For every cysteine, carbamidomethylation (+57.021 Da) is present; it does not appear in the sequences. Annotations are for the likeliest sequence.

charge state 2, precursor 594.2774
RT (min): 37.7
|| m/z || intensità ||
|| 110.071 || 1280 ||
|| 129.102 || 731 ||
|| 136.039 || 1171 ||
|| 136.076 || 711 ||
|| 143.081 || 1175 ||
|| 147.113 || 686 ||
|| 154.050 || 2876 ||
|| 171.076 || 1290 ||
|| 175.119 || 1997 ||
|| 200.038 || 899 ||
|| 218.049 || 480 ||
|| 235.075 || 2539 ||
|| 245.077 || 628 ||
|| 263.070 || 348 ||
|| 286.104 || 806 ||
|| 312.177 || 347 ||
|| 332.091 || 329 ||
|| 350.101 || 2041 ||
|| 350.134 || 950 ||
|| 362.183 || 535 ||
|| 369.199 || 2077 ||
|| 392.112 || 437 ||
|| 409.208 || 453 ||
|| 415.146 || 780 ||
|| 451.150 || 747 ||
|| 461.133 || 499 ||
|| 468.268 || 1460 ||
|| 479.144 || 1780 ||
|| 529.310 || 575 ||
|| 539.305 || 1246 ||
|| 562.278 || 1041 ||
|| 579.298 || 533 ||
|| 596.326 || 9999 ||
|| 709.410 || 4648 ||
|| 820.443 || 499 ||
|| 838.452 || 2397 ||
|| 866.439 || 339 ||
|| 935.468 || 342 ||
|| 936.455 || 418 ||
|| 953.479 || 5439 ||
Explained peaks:
y1 +R 175.119
y2 +H 312.177
y3 +G 369.199
y4 +V 468.268
y5 +A 539.305
y6 +G 596.326
y7 +I 709.410
y8 +E 838.452
y9 +D 953.479
b2 +SM[Oxidation] 235.075
b3 +D 350.101
b4 +E 479.144
y6-17 579.298
y8-18 820.443
y9-18 935.468
y9-17 936.455
b2-64 171.076
b3-64 286.104
b3-18 332.091
b4-64 415.146
b4-18 461.133
a4 451.150
precursor-64^2 562.278
internal-DE 245.077
internal-M[Oxidation]D 263.070
internal-M[Oxidation]DE 392.112
immonium H 110.071
Proposed sequence: SM[Oxidation]DEIGAVGHR
Probability correct: 0.99
Chemical formula: C47H78N16O18S
Error: +0.1 ppm
Matched intensity: 80%
Cleavages seen: 9 of 10
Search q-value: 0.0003
Residues the ladder does not order: S1-M2

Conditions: The digestion used trypsin. Tandem mass spectra were obtained on Orbitrap Exploris 480 by means of HCD fragmentation.